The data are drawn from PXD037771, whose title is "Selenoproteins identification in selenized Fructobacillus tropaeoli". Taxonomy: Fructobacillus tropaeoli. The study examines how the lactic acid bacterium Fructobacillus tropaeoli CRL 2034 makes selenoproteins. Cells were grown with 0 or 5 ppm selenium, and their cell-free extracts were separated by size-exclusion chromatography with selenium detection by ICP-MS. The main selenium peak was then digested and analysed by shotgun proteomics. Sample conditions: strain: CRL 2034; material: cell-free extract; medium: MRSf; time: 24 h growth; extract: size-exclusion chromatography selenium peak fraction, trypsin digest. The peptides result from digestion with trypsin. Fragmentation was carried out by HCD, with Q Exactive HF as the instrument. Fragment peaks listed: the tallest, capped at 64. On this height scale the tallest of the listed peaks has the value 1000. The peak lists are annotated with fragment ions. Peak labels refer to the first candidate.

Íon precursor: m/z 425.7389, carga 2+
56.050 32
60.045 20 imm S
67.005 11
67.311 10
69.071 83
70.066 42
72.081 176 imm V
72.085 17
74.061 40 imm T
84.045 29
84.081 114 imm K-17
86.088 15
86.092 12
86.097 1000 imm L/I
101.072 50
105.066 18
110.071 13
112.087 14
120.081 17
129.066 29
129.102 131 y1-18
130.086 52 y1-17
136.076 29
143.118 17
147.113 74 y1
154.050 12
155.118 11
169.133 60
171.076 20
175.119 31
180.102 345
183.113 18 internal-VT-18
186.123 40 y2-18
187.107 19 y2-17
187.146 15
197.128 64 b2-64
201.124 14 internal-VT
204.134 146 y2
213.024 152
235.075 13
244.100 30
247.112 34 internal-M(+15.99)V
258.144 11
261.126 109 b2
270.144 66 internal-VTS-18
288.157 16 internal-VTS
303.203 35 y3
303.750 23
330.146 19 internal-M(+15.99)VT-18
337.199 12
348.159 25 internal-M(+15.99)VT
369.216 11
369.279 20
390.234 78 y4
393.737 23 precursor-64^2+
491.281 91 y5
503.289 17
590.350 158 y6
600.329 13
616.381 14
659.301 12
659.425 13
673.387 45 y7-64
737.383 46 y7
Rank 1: IM(+15.99)VTSVGK
Estimated confidence: high, 99%
Modifications: oxidation on M2
Mass error: +0.3 ppm
Explained intensity: 68%
Neutral mass: 849.463 Da